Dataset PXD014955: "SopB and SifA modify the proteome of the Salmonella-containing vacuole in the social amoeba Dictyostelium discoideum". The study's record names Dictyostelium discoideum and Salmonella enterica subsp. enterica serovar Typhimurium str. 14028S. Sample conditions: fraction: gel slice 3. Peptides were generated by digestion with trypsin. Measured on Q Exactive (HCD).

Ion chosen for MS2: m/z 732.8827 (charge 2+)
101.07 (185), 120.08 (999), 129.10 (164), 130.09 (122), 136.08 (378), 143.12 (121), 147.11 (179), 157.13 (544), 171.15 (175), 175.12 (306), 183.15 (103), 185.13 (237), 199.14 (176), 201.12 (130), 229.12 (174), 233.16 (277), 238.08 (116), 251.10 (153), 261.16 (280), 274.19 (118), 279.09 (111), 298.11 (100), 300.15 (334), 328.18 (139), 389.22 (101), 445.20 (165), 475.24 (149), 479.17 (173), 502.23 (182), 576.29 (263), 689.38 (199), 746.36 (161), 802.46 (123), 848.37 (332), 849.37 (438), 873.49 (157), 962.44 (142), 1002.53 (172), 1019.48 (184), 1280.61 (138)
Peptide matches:
* AIDYEALITAE(+14.02)NK [85%]
* something else [15%]
Chemical formula: C65H105N15O23
Calculated monoisotopic mass: 1463.7508 Da
Precursor mass error: +0.0 ppm
Matched intensity: 43%
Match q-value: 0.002
Protein: RING finger protein 17 (snd1, Q54WH0)
Location: 475-487
Precursor neutral mass: 1463.751 Da
Stretches of unproven order: A1-I2, A10-E11
Interpreted peaks:
101.07 185 ?
120.08 999 ?
129.10 164 y(1)-H2O
130.09 122 y(1)-NH3
136.08 378 immonium Y
143.12 121 ?
147.11 179 y(1)
157.13 544 a(2)
171.15 175 ?
175.12 306 ?
183.15 103 ?
185.13 237 b(2)
199.14 176 ?
201.12 130 ?
229.12 174 ?
233.16 277 ?
238.08 116 ?
251.10 153 ?
261.16 280 y(2)
274.19 118 ?
279.09 111 ?
298.11 100 ?
300.15 334 b(3)
328.18 139 ?
389.22 101 ?
445.20 165 b(4)-H2O
475.24 149 y(4)
479.17 173 DYEA internal
502.23 182 ?
576.29 263 y(5)
689.38 199 y(6)
746.36 161 ?
802.46 123 y(7)
848.37 332 ?
849.37 438 ?
873.49 157 y(8)
962.44 142 ?
1002.53 172 y(9)
1019.48 184 ?
1280.61 138 y(11)